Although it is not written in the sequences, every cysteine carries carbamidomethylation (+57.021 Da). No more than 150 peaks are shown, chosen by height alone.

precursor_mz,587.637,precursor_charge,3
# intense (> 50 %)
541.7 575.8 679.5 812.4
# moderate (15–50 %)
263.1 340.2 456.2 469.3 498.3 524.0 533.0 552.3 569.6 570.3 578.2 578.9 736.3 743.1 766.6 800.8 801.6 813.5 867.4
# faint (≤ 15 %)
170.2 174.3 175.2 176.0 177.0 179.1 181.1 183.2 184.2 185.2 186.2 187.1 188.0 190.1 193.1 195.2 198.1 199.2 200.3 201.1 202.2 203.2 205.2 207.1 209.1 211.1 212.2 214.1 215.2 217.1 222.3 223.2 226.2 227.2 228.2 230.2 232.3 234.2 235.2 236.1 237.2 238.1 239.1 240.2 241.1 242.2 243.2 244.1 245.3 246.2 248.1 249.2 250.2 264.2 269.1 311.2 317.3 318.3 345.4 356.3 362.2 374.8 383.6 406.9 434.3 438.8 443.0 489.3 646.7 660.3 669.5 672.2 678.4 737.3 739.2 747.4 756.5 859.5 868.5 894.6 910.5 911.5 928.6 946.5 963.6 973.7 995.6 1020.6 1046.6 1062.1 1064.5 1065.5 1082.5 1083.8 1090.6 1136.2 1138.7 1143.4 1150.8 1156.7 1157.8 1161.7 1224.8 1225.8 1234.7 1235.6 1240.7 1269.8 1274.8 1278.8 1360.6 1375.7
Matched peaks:
| m/z | ion |
|---|---|
| 269.1 | y2 +NK(+8) |
| 356.3 | y3 +S |
| 469.3 | y4 +L |
| 235.2 | y4(2+) |
| 679.5 | y6 +PI |
| 340.2 | y6(2+) |
| 766.6 | y7 +S |
| 894.6 | y8 +Q |
| 756.5 | y14(2+) |
| 250.2 | b2 +LK(+8) |
| 739.2 | b7 |
| 867.4 | b8 +Q |
| 995.6 | b9 +Q |
| 498.3 | b9(2+) |
| 1082.5 | b10 +S |
| 541.7 | b10(2+) |
| 438.8 | y8-H2O(2+) |
| 489.3 | b9-H2O(2+) |
| 1064.5 | b10-H2O |
| 533.0 | b10-H2O(2+) |
| 434.3 | b8(2+) or b4-H2O |
| 868.5 | b8+i |
Putative IDs: {"LK(+8)SDDDGQQSPILSNK(+8)": 0.99}
Modified residues: a heavy SILAC label on K2 and a heavy SILAC label on K16
Elemental formula: C60[13C]12H121N17[15N]4O29
Theoretical neutral mass: 1759.8923 Da
Explained intensity: 36%
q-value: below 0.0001
Measured neutral mass: 1759.889 Da
Residues the ladder does not order: L1-K2, S3-G7, P11-I12, N15-K16

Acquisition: The sample was sourced from Staphylococcus aureus subsp. aureus str. Newman. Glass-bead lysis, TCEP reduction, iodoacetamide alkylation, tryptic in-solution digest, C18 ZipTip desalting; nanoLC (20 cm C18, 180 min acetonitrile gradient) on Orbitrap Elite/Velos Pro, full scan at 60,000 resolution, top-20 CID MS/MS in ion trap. Experimental condition: strain: Newman; material: cells; medium: chemically defined medium without methionine; treatment: methionine addition after methionine deprivation; dose: 10 mM methionine. Cleavage enzyme: trypsin. Expect fragment mass errors of up to 0.5 m/z.